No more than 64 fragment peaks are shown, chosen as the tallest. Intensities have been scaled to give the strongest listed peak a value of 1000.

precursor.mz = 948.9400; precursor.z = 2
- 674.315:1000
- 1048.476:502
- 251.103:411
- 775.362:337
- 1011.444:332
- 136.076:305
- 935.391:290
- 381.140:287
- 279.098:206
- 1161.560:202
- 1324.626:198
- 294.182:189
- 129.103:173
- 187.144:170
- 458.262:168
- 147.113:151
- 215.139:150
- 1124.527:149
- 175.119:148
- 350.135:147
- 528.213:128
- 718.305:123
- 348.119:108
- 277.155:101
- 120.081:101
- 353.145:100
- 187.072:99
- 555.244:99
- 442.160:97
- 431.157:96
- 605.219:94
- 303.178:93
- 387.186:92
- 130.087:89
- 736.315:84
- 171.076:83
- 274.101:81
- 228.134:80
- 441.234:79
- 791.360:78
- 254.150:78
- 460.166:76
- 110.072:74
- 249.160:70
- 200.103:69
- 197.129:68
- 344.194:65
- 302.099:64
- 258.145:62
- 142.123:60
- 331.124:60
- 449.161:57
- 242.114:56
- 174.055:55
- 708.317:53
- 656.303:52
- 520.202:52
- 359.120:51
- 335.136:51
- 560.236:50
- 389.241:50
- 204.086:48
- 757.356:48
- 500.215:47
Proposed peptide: LTGDGEYILC[Carbamidomethyl]TPN[Ammonia-loss]GEFK - likely, 70%; else anything else - long shot, 30%
Labelled peaks: y6 = 674.315, y9 = 1048.476, y7 = 775.362, immonium Y = 136.076, y8 = 935.391, internal PN[Ammonia-loss]GE = 381.140, y10 = 1161.560, y11 = 1324.626, y2 = 294.182, y1-H2O = 129.103, a2 = 187.144, y1 = 147.113, b2 = 215.139, internal GEY = 350.135, b7-H2O = 718.305, y2-NH3 = 277.155, immonium F = 120.081, internal TPN[Ammonia-loss]G = 353.145, internal GE = 187.072, b6-H2O = 555.244, internal N[Ammonia-loss]GEF = 431.157, b4 = 387.186, y1-NH3 = 130.087, b7 = 736.315, internal TGD = 274.101, b3-H2O = 254.150, b2-H2O = 197.129, internal DGE = 302.099, internal TGDG = 331.124, a7 = 708.317, y6-H2O = 656.303, internal GDGE = 359.120, y5-NH3 = 560.236, y7-H2O = 757.356

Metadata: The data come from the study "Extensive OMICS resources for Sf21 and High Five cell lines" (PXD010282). The study covers Spodoptera frugiperda and Trichoplusia ni. The peptides come from proteins digested with trypsin. Note that fragments of known charge are reported as if singly charged.